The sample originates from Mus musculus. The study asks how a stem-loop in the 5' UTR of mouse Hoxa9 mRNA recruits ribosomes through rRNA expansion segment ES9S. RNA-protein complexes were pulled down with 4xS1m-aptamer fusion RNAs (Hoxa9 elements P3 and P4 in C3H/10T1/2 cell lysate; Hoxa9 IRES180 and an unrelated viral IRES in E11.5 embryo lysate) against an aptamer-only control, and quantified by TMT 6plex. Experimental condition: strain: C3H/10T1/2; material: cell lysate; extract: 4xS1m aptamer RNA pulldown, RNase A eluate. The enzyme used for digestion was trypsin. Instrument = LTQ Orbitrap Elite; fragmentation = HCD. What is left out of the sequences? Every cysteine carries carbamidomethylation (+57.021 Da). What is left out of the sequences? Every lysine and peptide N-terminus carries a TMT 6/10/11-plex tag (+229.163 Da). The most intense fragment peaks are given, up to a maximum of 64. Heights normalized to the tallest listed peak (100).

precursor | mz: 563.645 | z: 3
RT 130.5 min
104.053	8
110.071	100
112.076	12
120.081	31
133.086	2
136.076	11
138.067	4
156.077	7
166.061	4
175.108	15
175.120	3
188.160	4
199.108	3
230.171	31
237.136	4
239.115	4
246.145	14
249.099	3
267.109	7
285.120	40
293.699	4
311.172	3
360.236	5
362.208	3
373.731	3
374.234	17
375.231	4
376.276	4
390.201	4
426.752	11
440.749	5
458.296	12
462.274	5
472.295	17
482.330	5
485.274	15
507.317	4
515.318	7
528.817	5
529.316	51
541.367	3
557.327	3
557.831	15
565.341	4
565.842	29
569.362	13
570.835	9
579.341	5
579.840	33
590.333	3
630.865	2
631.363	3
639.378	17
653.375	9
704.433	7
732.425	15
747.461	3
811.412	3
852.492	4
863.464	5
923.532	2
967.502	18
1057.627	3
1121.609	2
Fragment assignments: 110.071 = immonium H, 120.081 = immonium F, 230.171 = cleaved tag, 237.136 = int(VH), 267.109 = y2-18, 285.120 = y2, 311.172 = int(PVN), 362.208 = a1, 374.234 = b2(2+), 390.201 = b1, 472.295 = b4(2+), 529.316 = b5(2+), 570.835 = b6-18(2+), 579.840 = b6(2+), 653.375 = b7(2+), 747.461 = b2, 1057.627 = b5
Sequences that fit:
1. CKPVNTFVHE - 99%
Mods: only the fixed ones; Calculated mass: 1687.9122 Da; Share of listed intensity explained: 52%; Backbone bonds with an ion: 7 of 9; Neutral mass: 1687.913 Da; Peptide ends: one end was not made by the enzyme; Order not shown by the fragments: P3-V4, H9-E10